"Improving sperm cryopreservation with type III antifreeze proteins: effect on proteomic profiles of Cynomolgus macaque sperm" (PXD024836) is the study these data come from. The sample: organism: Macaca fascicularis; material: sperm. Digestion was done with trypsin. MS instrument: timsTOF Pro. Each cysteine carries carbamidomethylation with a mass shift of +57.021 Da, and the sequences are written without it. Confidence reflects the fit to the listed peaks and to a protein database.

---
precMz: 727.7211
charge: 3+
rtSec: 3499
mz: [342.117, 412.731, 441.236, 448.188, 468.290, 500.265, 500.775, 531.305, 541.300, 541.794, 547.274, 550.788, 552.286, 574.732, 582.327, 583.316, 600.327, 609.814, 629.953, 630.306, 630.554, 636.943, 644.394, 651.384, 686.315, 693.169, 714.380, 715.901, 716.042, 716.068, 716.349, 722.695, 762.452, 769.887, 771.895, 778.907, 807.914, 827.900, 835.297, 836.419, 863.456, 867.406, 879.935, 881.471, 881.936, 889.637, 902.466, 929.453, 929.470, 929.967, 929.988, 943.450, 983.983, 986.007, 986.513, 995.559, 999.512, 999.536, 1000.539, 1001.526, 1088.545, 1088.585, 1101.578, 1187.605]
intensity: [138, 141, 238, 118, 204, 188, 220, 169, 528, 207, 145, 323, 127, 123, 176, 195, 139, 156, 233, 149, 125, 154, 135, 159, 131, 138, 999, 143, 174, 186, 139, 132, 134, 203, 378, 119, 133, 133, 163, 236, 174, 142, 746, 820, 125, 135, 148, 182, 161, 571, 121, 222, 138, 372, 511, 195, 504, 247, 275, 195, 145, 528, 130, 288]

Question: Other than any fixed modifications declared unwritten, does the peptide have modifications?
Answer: No, nothing to report.

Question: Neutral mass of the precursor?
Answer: Neutral mass = 3 × (m/z − 1.00728) = 2180.141 Da.

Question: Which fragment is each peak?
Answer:
  881.471 b8
  541.300 b10++
  550.788 y10++
  1187.605 y11
  1000.539 y9 iso1
  999.536 y9
  441.236 b8++
  541.794 y10-H2O++
  468.290 b4
  583.316 b11-NH3++
  500.265 y9++
  582.327 b5
  863.456 b8-H2O
  531.305 y5
  902.466 y8
  412.731 b7++
  644.394 y6

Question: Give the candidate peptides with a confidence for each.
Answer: RPTLNELGISTPEELGLDKV
Est. probability: 0.99